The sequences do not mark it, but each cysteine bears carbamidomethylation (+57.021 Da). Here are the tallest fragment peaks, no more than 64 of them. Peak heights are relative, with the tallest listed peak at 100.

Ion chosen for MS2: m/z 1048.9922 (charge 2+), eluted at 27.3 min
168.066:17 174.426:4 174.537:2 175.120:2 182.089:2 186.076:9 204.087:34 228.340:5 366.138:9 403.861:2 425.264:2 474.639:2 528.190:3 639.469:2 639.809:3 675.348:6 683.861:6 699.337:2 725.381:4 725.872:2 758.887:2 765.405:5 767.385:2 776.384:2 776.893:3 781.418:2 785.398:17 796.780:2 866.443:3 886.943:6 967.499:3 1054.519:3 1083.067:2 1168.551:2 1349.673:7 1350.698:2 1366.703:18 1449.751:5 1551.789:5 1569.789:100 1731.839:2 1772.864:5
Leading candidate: VVN[Glycan:HexNAc2Hex2]STTGPGEHLR
Probability: 90%
Molecular formula: C85H141N21O40
Calculated monoisotopic mass: 2095.9645 Da
Precursor error: +2.6 ppm
Matched intensity: 77%
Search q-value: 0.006
Precursor neutral mass: 2095.970 Da
Stretches of unproven order: V1-N3, G7-E10, H11-L12
Identified fragments: {"HexNAc-2H2O": 168.07, "y1": 175.12, "HexNAc-H2O": 186.08, "HexNAc": 204.09, "HexHexNAc": 366.14, "y3": 425.26, "Hex2HexNAc": 528.19, "Y0(2+)": 683.86, "y7": 765.41, "Y1(2+)": 785.40, "y8": 866.44, "Y2(2+)": 886.94, "y9": 967.50, "y10": 1054.52, "Y0": 1366.70, "Y1": 1569.79, "Y2": 1772.86}

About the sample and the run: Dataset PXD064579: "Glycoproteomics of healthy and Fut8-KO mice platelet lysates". Source organism: Mus musculus. Sample conditions: material: platelet lysate; extract: HILIC glycopeptide enrichment of tryptic peptides. Enzyme used for proteolysis: trypsin. Run on Orbitrap Exploris 480, fragmented with HCD.